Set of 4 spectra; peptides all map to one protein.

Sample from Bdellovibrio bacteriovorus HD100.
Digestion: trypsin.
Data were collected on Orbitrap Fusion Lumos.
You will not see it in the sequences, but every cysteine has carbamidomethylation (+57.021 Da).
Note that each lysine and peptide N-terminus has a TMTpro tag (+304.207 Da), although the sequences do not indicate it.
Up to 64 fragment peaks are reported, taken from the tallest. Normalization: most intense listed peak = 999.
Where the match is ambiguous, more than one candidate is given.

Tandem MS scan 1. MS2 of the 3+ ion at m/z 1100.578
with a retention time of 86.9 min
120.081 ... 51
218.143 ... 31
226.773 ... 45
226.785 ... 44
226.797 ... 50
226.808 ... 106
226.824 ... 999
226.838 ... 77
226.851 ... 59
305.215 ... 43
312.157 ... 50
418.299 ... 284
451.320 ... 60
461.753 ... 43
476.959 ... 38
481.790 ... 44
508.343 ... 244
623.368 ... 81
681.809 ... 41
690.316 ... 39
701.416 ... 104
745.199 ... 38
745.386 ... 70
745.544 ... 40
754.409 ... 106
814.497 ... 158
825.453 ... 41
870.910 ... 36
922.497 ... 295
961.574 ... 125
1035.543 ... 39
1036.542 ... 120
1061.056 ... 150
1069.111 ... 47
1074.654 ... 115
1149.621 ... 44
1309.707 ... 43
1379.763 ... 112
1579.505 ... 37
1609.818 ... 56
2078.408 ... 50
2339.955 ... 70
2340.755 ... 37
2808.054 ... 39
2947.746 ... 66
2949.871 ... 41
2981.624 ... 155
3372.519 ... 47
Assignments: y1 = 451.320 | y2 = 508.343 | y3 = 623.368 | y4 = 754.409 | y5 = 825.453 | y6 = 922.497 | y6++ = 461.753 | y7 = 1036.542 | y8 = 1149.621 | y13 = 1609.818 | b1 = 418.299 | b4 = 701.416 | b5 = 814.497 | b6 = 961.574 | b7 = 1074.654 | b10 = 1379.763 | int. PDV = 312.157 | imm(F) = 120.081 | whole tag = 305.215
Candidate peptides:
  LPGELFISM[+15.9949]APDVGTSTNLNPAMDGK, probability 99%

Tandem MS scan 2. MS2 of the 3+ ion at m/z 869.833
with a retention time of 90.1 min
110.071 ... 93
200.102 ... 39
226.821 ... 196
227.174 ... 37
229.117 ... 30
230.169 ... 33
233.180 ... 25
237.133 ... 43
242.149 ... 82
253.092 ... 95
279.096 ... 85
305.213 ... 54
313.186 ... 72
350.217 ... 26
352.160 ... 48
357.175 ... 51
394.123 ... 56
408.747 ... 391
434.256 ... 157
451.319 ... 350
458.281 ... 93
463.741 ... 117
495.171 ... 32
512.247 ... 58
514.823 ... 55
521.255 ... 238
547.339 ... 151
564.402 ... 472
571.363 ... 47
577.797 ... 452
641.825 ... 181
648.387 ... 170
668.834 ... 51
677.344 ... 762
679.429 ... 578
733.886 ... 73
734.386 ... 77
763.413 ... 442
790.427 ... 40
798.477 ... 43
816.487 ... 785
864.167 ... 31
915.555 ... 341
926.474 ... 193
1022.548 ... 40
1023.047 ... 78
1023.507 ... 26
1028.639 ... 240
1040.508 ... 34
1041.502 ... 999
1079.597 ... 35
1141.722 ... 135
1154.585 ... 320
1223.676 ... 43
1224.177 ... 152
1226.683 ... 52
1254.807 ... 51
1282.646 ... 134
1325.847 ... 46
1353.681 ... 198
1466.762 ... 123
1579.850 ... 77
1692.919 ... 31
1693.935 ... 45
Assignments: y1 = 451.319 | y2 = 564.402 | y3 = 679.429 | y4 = 816.487 | y4++ = 408.747 | y5 = 915.555 | y5++ = 458.281 | y6 = 1028.639 | y6++ = 514.823 | y7 = 1141.722 | y7++ = 571.363 | y8 = 1254.807 | y9 = 1325.847 | b1 = 434.256 | b2 = 547.339 | b3 = 648.387 | b4 = 763.413 | b5 = 926.474 | b6 = 1041.502 | b7 = 1154.585 | b8 = 1282.646 | b9 = 1353.681 | b10 = 1466.762 | b11 = 1579.850 | b12 = 1692.919 | b15++ = 1022.548 | y4-H2O = 798.477 | int. QA = 200.102 | int. LL = 227.174 | int. DL = 229.117 | int. VH = 237.133 | int. LQ = 242.149 | int. HD = 253.092 | int. DY = 279.096 | int. LQA = 313.186 | int. LVH = 350.217 | int. VHD = 352.160 | int. DLQ = 357.175 | int. DYD = 394.123 | int. TDYD = 495.171 | imm(H) = 110.071 | whole tag = 305.213 | b15++ isotope = 1023.047 | b12 isotope = 1693.935
Candidate peptides:
  ELTDYDLQALLLVHDLK, probability 99%

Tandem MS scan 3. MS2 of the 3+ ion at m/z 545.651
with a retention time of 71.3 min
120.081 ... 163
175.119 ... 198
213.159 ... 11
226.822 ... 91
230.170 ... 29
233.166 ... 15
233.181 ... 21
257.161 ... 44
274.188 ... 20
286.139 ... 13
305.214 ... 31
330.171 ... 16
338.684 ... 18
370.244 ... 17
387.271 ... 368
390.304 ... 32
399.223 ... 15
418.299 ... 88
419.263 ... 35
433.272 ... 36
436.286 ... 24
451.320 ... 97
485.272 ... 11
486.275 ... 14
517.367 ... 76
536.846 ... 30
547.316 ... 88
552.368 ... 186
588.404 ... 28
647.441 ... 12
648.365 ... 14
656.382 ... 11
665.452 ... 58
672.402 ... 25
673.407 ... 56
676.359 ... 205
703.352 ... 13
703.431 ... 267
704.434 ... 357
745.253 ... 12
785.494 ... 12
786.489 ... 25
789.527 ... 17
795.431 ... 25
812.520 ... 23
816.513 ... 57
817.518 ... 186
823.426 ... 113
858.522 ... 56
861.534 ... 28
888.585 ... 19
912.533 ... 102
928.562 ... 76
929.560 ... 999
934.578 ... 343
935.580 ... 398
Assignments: y1 = 451.320 | y2 = 552.368 | y3 = 665.452 | y4 = 812.520 | b2 = 547.316 | b3 = 676.359 | b4 = 823.426 | y3-H2O = 647.441 | a3 = 648.365 | a4 = 795.431 | imm(F) = 120.081 | whole tag = 305.214
Candidate peptides:
  NQEFFLTK, probability 99%
Looks chimeric with: LVADLVR (2+, m/z 545.35): y1 = 175.119 | y2 = 274.188 | y3 = 387.271 | b2 = 517.367 | b3 = 588.404 | y6 = 672.402 | b4 = 703.431 | b5 = 816.513

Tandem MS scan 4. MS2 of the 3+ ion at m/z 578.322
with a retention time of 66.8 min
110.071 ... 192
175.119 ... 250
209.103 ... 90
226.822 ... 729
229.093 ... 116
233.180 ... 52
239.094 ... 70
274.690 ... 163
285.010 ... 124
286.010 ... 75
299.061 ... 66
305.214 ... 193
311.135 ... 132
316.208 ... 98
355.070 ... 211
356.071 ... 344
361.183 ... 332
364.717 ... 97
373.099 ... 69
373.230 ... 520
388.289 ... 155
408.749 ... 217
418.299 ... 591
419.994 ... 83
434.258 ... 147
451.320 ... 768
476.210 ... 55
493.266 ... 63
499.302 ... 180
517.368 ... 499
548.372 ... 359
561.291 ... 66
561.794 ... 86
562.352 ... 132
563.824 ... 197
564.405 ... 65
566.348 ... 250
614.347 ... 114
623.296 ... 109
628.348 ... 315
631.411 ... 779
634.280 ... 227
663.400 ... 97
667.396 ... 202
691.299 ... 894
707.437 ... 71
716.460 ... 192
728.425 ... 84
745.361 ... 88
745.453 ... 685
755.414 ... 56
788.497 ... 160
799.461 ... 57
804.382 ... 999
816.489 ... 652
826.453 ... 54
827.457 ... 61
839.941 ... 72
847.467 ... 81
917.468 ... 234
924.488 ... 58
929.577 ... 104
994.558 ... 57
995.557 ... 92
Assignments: y1 = 175.119 | y3 = 361.183 | y4 = 476.210 | y6 = 634.280 | y7 = 691.299 | y8 = 804.382 | y9 = 917.468 | b1 = 418.299 | b2 = 517.368 | b3 = 631.411 | b4 = 745.453 | b5 = 816.489 | b6 = 929.577 | b4-NH3 = 728.425 | b5-NH3 = 799.461 | a5 = 788.497 | int. NN = 229.093 | whole tag = 305.214
Candidate peptides:
  LVNNAILGGTDADR, probability 99%

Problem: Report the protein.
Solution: Pyruvate dehydrogenase E1 component (ace, Q6MQR6).

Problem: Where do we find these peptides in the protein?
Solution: LVNNAILGGTDADR (219-232), ELTDYDLQALLLVHDLK (272-288), NQEFFLTK (422-429), LPGELFISMAPDVGTSTNLNPAMDGK (492-517).

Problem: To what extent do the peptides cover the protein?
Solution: 7% of the sequence (65 out of 938 residues).